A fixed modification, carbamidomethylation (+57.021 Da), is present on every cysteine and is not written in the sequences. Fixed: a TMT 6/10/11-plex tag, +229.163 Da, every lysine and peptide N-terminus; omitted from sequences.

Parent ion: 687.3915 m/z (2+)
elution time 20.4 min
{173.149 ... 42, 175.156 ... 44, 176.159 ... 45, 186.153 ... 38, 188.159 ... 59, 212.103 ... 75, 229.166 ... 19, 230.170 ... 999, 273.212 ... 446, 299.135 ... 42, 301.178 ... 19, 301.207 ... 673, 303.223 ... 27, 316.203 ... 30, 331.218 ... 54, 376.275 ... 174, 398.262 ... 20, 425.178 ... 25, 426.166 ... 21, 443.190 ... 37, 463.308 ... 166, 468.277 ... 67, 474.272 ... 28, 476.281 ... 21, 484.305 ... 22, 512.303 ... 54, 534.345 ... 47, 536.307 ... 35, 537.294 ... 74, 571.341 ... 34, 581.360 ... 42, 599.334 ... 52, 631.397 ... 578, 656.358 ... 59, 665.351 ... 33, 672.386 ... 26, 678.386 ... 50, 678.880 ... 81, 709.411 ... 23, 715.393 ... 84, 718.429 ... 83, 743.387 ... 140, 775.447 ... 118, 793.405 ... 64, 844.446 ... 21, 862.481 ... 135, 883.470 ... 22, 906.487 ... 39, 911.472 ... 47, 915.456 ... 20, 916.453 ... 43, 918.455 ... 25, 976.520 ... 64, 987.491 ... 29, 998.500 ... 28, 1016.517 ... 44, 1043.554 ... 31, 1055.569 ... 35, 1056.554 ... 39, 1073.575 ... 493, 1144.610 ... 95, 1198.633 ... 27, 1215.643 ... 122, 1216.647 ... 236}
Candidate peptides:
#1 APNSGSPASK: 99%
Modifications: only the fixed ones
Molecular formula: C53[13C]8H102N14[15N]2O19
Mass error: -2.3 ppm
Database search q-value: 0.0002
Neutral mass: 1372.768 Da
Order taken from the database: none
What each peak is: y_1 +K 376.275, y_2 +S 463.308, y_3 +A 534.345, y_4 +P 631.397, y_5 +S 718.429, y_6 +G 775.447, y_7 +S 862.481, y_8 +N 976.520, y_9 +P 1073.575, y_9++ 537.294, b_1 +A 301.207, b_2 +P 398.262, b_3 +N 512.303, b_4 +S 599.334, b_5 +G 656.358, b_6 +S 743.387, b_8 +PA 911.472, b_9 +S 998.500, y_9-H2O 1055.569, y_9-NH3 1056.554, a_1 273.212, a_3 484.305, a_4 571.341, a_6 715.393, parent-H2O++ 678.386, parent-NH3++ 678.880, internal-PN 212.103, internal-PNS 299.135, internal-PNSGS 443.190, intact tag 230.170

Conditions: Species in the dataset: Homo sapiens and Mus musculus. Sample details: method: TMT isobaric labelling, high pH reversed-phase fractionation, nanoLC-MS/MS DDA; fraction: fraction 10. Digestion: trypsin. Fragmentation = HCD.